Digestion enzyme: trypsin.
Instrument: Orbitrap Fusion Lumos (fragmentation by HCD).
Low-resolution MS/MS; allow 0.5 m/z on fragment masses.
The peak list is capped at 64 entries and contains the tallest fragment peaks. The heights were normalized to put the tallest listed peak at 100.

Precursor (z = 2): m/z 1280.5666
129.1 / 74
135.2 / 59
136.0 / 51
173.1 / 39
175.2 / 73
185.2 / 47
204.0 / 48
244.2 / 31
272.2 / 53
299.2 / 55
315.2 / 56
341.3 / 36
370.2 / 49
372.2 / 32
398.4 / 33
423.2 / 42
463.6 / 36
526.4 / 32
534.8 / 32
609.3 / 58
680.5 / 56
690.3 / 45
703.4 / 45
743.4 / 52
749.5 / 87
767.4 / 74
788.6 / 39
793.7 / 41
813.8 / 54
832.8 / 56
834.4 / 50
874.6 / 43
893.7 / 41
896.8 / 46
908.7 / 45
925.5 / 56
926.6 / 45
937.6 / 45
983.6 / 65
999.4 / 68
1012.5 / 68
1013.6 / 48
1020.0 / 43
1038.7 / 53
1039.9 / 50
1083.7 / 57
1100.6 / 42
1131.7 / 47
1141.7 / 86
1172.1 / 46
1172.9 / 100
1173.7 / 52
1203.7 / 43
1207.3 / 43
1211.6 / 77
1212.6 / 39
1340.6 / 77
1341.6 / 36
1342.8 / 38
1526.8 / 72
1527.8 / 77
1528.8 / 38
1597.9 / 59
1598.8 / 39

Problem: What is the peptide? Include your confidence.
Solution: {"TVNMEDSWAGEEGAASSASASVTFR": "99%"}

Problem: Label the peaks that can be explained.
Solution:
175.2 y1
423.2 y3
609.3 y5
680.5 y6
767.4 y7
925.5 y9
1012.5 y10
1083.7 y11
1211.6 y13
1340.6 y14
1526.8 y16
1597.9 y17
315.2 b3
690.3 b6
173.1 a2
1013.6 y10 iso1
1212.6 y13 iso1
1341.6 y14 iso1
1527.8 y16 iso1
1598.8 y17 iso1

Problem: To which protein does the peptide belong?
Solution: E3 ubiquitin-protein ligase TRIM32 (Trim32, Q8CH72), residues 301 to 325.